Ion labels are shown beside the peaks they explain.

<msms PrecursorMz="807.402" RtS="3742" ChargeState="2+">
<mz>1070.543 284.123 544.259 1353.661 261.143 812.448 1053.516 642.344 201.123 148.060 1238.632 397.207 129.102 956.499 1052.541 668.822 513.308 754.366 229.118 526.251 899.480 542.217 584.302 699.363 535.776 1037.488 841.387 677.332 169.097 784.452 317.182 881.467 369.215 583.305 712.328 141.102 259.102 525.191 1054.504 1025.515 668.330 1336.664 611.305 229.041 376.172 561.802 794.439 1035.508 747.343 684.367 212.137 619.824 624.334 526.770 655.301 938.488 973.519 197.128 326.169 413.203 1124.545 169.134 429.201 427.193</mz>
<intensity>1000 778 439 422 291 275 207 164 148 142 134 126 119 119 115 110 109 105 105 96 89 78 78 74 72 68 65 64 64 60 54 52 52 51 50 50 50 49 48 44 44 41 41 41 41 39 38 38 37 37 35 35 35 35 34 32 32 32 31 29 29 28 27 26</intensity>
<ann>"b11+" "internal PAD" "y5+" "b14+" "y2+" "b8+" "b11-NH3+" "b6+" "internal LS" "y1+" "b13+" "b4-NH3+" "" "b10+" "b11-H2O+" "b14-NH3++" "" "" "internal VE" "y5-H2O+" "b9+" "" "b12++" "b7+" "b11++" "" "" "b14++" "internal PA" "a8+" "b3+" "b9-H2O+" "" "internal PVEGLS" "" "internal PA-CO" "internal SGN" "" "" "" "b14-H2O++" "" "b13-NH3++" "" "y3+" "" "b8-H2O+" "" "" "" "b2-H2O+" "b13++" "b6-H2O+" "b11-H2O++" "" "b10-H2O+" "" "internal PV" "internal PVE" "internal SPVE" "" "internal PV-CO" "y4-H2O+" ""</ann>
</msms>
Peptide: KTSPVEGLSGNPADLE, probability 99%
Chemical formula: C68H112N18O27
Intensity explained: 84%
Backbone bonds with an ion: 11 of 15
From protein: Plasma membrane calcium-transporting ATPase 4 (ATP2B4, P23634)
Position in protein: 59-74
Species: Homo sapiens
Measured neutral mass: 1612.789 Da

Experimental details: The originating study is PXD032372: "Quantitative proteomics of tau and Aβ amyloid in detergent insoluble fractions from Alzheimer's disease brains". Derived from Homo sapiens. Conditions of this sample: material: frontal cortex; clinical group: Alzheimer's disease. Protease: Lys-N. MS/MS on Orbitrap Eclipse, fragmentation by HCD.